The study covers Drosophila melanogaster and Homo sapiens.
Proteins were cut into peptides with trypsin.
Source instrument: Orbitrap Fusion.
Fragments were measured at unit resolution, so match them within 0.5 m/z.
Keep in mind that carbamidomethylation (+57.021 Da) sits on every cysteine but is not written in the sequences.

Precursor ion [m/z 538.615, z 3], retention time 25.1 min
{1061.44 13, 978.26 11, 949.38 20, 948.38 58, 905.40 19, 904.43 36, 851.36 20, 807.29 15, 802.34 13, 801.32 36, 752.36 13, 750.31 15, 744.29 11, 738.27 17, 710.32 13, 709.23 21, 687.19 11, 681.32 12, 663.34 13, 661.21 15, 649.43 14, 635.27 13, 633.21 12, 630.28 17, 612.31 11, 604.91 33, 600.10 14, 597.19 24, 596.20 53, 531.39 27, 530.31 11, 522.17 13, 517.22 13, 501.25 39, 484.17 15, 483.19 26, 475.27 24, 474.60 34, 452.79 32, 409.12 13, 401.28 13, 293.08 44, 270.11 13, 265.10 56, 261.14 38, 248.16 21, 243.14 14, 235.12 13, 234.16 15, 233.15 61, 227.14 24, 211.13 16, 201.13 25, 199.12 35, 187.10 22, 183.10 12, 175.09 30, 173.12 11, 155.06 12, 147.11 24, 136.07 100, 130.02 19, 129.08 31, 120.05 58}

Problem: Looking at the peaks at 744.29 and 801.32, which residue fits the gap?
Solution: The residue matching the gap of 57.03 is glycine (G), residue mass 57.02.

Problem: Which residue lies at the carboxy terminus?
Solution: R = arginine.

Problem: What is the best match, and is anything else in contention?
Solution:
1. YELFIFGNEPTKR (99%)

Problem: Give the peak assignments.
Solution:
- imm. F, 120.05
- imm. Y, 136.07
- y1, 175.09
- a2, 265.10
- b2, 293.08
- y7^2, 401.28
- y8^2, 474.60
- y4, 501.25
- y9^2, 531.39
- y10^2, 604.91
- y5-H2O, 612.31
- y5, 630.28
- y11^2, 661.21
- y6, 744.29
- y7, 801.32
- y7 13C, 802.34
- y8, 948.38
- y8 13C, 949.38
- y9, 1061.44